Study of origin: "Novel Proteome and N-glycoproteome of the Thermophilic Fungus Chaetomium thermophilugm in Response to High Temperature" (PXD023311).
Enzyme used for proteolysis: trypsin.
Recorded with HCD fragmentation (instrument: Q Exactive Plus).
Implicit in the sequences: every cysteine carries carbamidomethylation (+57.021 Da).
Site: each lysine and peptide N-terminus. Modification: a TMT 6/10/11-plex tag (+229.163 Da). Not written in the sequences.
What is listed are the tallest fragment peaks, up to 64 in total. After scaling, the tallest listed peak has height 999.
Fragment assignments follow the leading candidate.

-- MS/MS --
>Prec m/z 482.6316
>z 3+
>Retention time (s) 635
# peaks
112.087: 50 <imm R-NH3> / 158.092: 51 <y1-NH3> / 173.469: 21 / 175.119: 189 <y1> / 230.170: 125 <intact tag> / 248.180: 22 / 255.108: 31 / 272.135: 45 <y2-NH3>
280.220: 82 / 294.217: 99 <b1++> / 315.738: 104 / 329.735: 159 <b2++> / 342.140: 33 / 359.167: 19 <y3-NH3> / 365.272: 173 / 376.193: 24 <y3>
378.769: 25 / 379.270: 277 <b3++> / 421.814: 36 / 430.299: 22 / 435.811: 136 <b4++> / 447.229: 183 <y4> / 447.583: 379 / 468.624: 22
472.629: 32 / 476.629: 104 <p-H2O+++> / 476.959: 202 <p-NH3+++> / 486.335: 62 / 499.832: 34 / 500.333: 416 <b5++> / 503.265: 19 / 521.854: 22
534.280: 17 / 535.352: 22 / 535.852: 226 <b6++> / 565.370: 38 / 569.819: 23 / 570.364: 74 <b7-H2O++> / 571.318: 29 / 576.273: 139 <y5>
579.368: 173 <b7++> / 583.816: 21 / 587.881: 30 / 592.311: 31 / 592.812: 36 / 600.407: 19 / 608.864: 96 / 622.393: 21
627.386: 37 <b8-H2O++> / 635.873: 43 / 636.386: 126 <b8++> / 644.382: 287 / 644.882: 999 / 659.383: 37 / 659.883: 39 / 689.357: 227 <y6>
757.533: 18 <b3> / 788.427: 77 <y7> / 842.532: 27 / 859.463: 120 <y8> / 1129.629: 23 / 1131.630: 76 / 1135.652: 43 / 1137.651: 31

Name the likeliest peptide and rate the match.
KAVIEASNR
Confidence: 99%

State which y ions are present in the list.
y1, y3, y4, y5, y6, y7 and y8.

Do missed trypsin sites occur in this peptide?
The sequence shows 1: after K1.